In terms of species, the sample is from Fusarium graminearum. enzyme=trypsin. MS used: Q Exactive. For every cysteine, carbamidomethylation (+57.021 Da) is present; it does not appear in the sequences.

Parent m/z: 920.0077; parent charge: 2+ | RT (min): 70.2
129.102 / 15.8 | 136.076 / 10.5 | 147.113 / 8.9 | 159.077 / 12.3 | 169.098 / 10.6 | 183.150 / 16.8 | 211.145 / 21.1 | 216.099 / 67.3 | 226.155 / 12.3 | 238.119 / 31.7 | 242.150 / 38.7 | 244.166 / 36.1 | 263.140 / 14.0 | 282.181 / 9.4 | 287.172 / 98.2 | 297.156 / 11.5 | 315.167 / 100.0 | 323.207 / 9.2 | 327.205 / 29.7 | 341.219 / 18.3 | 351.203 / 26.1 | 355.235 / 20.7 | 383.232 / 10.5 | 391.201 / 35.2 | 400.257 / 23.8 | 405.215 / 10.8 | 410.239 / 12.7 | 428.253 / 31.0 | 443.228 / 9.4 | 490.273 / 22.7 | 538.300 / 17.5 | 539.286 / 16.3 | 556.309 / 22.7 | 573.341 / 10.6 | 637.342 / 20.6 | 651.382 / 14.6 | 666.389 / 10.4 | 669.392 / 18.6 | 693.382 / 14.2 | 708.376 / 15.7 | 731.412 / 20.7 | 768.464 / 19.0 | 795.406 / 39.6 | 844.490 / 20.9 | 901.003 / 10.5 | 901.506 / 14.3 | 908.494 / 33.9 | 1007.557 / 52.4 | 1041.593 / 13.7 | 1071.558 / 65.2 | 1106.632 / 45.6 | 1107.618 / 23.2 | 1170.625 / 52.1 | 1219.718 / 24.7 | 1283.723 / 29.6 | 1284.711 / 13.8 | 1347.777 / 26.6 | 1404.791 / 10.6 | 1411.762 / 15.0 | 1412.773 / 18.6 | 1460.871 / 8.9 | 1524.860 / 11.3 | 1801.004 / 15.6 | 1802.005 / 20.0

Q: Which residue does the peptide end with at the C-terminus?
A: Lysine, written K.

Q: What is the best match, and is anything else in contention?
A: {"TGGVIQLVYLSAFVM(ox)PK": "very high"}

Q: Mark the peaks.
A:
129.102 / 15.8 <y1-H2O> | 136.076 / 10.5 <Y immonium> | 147.113 / 8.9 <y1> | 159.077 / 12.3 <b2> | 169.098 / 10.6 <?> | 183.150 / 16.8 <?> | 211.145 / 21.1 <?> | 216.099 / 67.3 <b3> | 226.155 / 12.3 <y2-H2O> | 238.119 / 31.7 <?> | 242.150 / 38.7 <internal IQ> | 244.166 / 36.1 <y2> | 263.140 / 14.0 <internal VY> | 282.181 / 9.4 <?> | 287.172 / 98.2 <a4> | 297.156 / 11.5 <b4-H2O> | 315.167 / 100.0 <b4> | 323.207 / 9.2 <?> | 327.205 / 29.7 <y3-CH4SO> | 341.219 / 18.3 <internal VIQ> | 351.203 / 26.1 <?> | 355.235 / 20.7 <internal IQL> | 383.232 / 10.5 <?> | 391.201 / 35.2 <y3> | 400.257 / 23.8 <a5> | 405.215 / 10.8 <internal SAFV> | 410.239 / 12.7 <b5-H2O> | 428.253 / 31.0 <b5> | 443.228 / 9.4 <?> | 490.273 / 22.7 <y4> | 538.300 / 17.5 <b6-H2O> | 539.286 / 16.3 <b6-NH3> | 556.309 / 22.7 <b6> | 573.341 / 10.6 <y5-CH4SO> | 637.342 / 20.6 <y5> | 651.382 / 14.6 <b7-H2O> | 666.389 / 10.4 <?> | 669.392 / 18.6 <b7> | 693.382 / 14.2 <?> | 708.376 / 15.7 <y6> | 731.412 / 20.7 <y7-CH4SO> | 768.464 / 19.0 <b8> | 795.406 / 39.6 <y7> | 844.490 / 20.9 <y8-CH4SO> | 901.003 / 10.5 <?> | 901.506 / 14.3 <?> | 908.494 / 33.9 <y8> | 1007.557 / 52.4 <y9-CH4SO> | 1041.593 / 13.7 <?> | 1071.558 / 65.2 <y9> | 1106.632 / 45.6 <y10-CH4SO> | 1107.618 / 23.2 <?> | 1170.625 / 52.1 <y10> | 1219.718 / 24.7 <y11-CH4SO> | 1283.723 / 29.6 <y11> | 1284.711 / 13.8 <?> | 1347.777 / 26.6 <y12-CH4SO> | 1404.791 / 10.6 <?> | 1411.762 / 15.0 <y12> | 1412.773 / 18.6 <y12 iso1> | 1460.871 / 8.9 <?> | 1524.860 / 11.3 <y13> | 1801.004 / 15.6 <?> | 1802.005 / 20.0 <?>

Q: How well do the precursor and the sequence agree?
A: The theoretical value, m/z 920.0079, yields a relative error of -0.2 ppm.

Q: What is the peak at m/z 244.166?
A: The peak at m/z 244.166 is assigned to y2, which represents the last 2 residues (PK), charge 1+.